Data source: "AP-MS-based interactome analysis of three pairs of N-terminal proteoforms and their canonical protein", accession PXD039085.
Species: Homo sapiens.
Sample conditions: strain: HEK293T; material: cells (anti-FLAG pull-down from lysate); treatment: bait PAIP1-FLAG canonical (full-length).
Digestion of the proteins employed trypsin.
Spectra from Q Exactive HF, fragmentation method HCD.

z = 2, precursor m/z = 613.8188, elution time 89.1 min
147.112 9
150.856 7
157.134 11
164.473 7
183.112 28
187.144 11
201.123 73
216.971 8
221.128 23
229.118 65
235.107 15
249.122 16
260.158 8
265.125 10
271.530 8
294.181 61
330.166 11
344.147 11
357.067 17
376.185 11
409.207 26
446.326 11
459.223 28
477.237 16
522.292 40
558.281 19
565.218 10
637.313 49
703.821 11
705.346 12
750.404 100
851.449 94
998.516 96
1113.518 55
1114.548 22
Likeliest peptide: LDFTIDLDFK (very high, 99%)
Modified residues: none | Molecular formula: C58H87N11O18 | Explained intensity: 74% | Cleavages seen: 8 of 9 | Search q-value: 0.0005 | Organism: Homo sapiens | Observed mass: 1225.623 Da | Stretches of unproven order: L1-D2
Peak annotations:
147.112 9 y1
150.856 7 none
157.134 11 none
164.473 7 none
183.112 28 none
187.144 11 none
201.123 73 a2
216.971 8 none
221.128 23 internal FT-CO
229.118 65 b2
235.107 15 none
249.122 16 internal FT
260.158 8 none
265.125 10 none
271.530 8 none
294.181 61 y2
330.166 11 internal TID
344.147 11 internal DLD
357.067 17 none
376.185 11 b3
409.207 26 y3
446.326 11 none
459.223 28 b4-H2O
477.237 16 b4
522.292 40 y4
558.281 19 none
565.218 10 none
637.313 49 y5
703.821 11 none
705.346 12 b6
750.404 100 y6
851.449 94 y7
998.516 96 y8
1113.518 55 none
1114.548 22 none